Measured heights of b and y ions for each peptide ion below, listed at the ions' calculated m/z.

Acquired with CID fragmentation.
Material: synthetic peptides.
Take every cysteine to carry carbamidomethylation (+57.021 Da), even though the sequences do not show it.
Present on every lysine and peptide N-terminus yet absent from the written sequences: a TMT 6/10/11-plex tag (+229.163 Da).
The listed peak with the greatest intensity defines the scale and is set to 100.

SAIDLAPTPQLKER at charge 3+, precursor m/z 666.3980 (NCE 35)
317.202	5 b1
387.755	1 y4(2+)
388.239	10 b2
500.311	34 y6(2+)
501.323	10 b3
550.835	2 y7(2+)
599.361	57 y8(2+)
616.350	100 b4
634.880	13 y9(2+)
691.422	73 y10(2+)
729.434	27 b5
748.935	7 y11(2+)
774.503	2 y4
800.472	53 b6
805.477	10 y12(2+)
840.996	13 y13(2+)
847.516	5 b12(2+)
902.562	4 y5
912.038	41 b13(2+)
998.572	8 b8
999.615	23 y6
1100.662	3 y7
1197.715	19 y8
1223.683	1 b10
1268.752	2 y9

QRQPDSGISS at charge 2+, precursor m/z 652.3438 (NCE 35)
358.229	3 b1
427.738	100 b5(2+)
450.219	1 y5
471.254	6 b6(2+)
473.733	1 y9(2+)
499.764	22 b7(2+)
514.330	7 b2
556.307	39 b8(2+)
565.246	3 y6
599.823	51 b9(2+)
642.388	4 b3
662.299	2 y7
854.468	7 b5
946.459	3 y9
998.522	4 b7
1111.606	3 b8

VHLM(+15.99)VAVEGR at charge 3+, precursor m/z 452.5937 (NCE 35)
175.119	1 y1
230.629	2 y4(2+)
232.140	29 y2
233.652	7 b2(2+)
290.194	27 b3(2+)
315.682	1 y6(2+)
329.239	6 b1
361.183	12 y3
363.712	100 b4(2+)
389.200	6 y7(2+)
413.246	51 b5(2+)
445.742	9 y8(2+)
460.251	23 y4
466.298	53 b2
498.299	12 b7(2+)
514.271	1 y9(2+)
531.289	55 y5
562.820	22 b8(2+)
579.382	15 b3
591.331	1 b9(2+)
630.357	47 y6
726.417	2 b4
777.392	8 y7

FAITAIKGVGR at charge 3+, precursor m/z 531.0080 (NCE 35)
175.119	19 y1
232.140	6 y2
331.209	6 y3
373.248	11 y5(2+)
377.239	24 b1
388.230	23 y4
429.790	17 y6(2+)
448.276	28 b2
465.308	17 y7(2+)
515.832	41 y8(2+)
561.360	28 b3
572.374	35 y9(2+)
602.397	100 b7(2+)
607.893	96 y10(2+)
630.908	92 b8(2+)
662.407	15 b4
680.442	62 b9(2+)
708.953	89 b10(2+)
733.445	26 b5
745.488	8 y5
846.529	9 b6
858.572	6 y6
929.609	6 y7
1030.657	8 y8
1143.741	2 y9
1203.786	1 b7
1214.778	2 y10
1260.808	2 b8